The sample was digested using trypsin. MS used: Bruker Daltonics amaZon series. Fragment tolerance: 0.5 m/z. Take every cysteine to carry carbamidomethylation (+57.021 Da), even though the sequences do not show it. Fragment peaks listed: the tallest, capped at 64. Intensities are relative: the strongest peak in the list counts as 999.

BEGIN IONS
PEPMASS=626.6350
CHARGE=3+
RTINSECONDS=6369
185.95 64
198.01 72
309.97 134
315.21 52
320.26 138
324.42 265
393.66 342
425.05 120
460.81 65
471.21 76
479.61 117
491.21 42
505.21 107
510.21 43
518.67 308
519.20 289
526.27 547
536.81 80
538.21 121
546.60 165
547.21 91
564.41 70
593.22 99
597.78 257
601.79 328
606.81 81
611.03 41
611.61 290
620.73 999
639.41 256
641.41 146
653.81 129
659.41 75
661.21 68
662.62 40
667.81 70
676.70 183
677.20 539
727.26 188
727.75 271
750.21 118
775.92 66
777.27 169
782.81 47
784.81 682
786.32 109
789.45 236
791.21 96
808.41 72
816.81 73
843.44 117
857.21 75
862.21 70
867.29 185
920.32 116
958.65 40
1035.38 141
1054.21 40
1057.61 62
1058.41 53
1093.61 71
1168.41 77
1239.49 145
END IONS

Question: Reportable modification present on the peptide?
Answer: No, nothing to report.

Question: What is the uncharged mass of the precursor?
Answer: Neutral mass = 3 × (m/z − 1.00728) = 1876.883 Da.

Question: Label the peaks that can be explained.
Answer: 309.97 (y2 +YK) | 425.05 (y3 +D) | 526.27 (y4 +T) | 639.41 (y5 +I) | 320.26 (y5 2+) | 786.32 (y6 +F) | 393.66 (y6 2+) | 843.44 (y7 +G) | 479.61 (y8 2+ +D) | 601.79 (y10 2+ +DE) | 185.95 (b2 +GK) | 315.21 (b3 +E) | 791.21 (b7) | 920.32 (b8 +E) | 460.81 (b8 2+) | 1035.38 (b9 +D) | 518.67 (b9 2+) | 546.60 (b10 2+ +G) | 1239.49 (b11 +F) | 677.20 (b12 2+ +I) | 727.75 (b13 2+ +T) | 784.81 (b14 2+ +D) | 659.41 (b6-NH3) | 667.81 (b12-H2O 2+) | 775.92 (b14-H2O 2+) | 538.21 (b10-NH3 2+ or b10-H2O 2+)

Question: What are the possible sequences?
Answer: GKEFDVDEDGFITDYK
Est. probability: 0.99

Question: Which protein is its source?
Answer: Sulfur relay protein, TusE/DsrC/DsvC family (dsmv_0536, S7TGE7), residues 8 to 23.

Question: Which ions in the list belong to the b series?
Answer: b2, b3, b7, b8, b9, b10, b11, b12, b13 and b14.